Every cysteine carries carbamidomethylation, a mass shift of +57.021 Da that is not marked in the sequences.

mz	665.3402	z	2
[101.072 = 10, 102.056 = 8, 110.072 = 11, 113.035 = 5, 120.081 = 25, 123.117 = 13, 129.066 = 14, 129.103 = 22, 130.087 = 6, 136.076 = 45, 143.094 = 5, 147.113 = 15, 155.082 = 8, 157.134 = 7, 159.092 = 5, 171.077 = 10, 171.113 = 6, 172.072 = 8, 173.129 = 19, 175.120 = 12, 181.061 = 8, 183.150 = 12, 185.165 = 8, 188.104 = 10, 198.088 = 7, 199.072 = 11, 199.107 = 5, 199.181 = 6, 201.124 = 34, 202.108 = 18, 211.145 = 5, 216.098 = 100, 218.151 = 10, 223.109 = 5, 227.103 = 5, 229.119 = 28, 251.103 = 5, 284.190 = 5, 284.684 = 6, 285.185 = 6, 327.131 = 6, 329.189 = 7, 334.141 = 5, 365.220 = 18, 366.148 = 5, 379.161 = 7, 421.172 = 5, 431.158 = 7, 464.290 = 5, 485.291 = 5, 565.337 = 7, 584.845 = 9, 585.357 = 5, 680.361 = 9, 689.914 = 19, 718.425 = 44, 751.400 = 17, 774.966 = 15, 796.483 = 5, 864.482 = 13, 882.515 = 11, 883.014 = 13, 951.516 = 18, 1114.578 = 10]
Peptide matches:
- TNYSLADTVFAK (99%)
Formula: C60H92N14O20; Monoisotopic mass: 1328.6612 Da; Precursor mass error: +3.5 ppm; Matched intensity: 49%; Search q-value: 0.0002; Organism: Ectocarpus siliculosus
Assignments: immonium F = 120.081 | y1-18 = 129.103 | y1-17 = 130.087 | immonium Y = 136.076 | y1 = 147.113 | a2 = 188.104 | b2-18 = 198.088 | b2-17 = 199.072 | y2-17 = 201.124 | b2 = 216.098 | y2 = 218.151 | internal YS-28 = 223.109 | internal YS = 251.103 | y3 = 365.220 | b3 = 379.161 | y4 = 464.290 | y5 = 565.337 | y6 = 680.361 | y7 = 751.400 | y8 = 864.482 | y9 = 951.516 | y10 = 1114.578

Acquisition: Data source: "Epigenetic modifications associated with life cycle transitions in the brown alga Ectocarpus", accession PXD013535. Derived from Ectocarpus siliculosus. Conditions of this sample: strain: Ec32; material: histones from isolated nuclei; extract: acid-extracted histones, SDS-PAGE gel band, protease digest. Proteins were proteolysed with trypsin. These are HCD spectra acquired on Q Exactive HF-X.